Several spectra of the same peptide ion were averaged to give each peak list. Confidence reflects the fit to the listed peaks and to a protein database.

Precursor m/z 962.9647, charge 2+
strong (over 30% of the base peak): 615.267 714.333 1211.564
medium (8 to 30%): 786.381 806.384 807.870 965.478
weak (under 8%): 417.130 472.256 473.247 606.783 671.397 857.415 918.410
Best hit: VVDWDVPEQASGQHVMK - 0.90
PTMs: none
Molecular formula: C84H129N23O27S
Monoisotopic mass: 1923.9149 Da
Bonds covered: 4 of 16
Ions assigned: {"417.130": "int DWD", "615.267": "b5+", "714.333": "b6+", "786.381": "y7+", "857.415": "y8+", "1211.564": "y11+"}

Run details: The sample originates from Zea mays. The data were collected using CID fragmentation.